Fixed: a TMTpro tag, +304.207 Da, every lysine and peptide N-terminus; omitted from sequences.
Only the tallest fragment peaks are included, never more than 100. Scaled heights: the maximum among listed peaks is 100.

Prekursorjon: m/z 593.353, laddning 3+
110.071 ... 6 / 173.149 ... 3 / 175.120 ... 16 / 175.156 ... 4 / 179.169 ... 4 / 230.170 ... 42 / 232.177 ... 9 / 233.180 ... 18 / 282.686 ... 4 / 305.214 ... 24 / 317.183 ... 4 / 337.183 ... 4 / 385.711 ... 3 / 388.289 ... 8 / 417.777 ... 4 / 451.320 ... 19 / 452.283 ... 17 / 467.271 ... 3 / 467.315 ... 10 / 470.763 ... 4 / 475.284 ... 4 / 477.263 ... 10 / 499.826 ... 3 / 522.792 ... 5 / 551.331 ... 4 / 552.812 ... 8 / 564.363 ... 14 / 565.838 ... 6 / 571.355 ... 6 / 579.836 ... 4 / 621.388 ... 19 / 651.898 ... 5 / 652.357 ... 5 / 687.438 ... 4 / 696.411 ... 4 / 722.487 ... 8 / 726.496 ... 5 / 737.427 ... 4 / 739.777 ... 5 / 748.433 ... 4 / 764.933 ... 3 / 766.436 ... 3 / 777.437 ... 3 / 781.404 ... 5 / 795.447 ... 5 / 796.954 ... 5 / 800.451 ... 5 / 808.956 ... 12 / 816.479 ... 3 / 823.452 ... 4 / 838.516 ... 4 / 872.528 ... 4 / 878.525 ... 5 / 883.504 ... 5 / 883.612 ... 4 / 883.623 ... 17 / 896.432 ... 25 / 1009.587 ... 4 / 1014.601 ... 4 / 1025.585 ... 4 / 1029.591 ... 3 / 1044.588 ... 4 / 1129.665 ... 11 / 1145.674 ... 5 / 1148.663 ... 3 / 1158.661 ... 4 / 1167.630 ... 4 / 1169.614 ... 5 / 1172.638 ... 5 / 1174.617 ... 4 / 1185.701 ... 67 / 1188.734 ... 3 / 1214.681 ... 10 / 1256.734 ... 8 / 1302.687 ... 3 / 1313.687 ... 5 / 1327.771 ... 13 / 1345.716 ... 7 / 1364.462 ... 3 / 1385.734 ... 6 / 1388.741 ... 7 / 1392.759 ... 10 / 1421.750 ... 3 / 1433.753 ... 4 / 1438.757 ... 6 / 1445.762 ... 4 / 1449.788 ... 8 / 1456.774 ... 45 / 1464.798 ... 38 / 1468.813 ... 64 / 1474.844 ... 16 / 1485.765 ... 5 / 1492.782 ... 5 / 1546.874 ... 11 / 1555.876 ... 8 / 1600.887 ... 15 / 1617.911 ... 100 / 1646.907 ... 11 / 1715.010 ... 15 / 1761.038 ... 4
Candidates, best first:
- GDRGPIGSIGP[+15.9949]K (0.40)
- anything else (0.60)
Precursor neutral mass: 1777.037 Da
Annotated peaks: 282.686 y2(2+) | 305.214 intact tag | 317.183 b3(2+) | 337.183 b4-NH3(2+) | 385.711 b5-NH3(2+) | 451.320 y1 | 470.763 b7-NH3(2+) | 477.263 b2 | 522.792 b8(2+) | 564.363 y2 | 621.388 y3 | 878.525 y6 | 883.504 b6-NH3 | 1145.674 y9 | 1214.681 b10

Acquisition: organism=Mus musculus. Digestion: trypsin. Spectra from Orbitrap Fusion Lumos.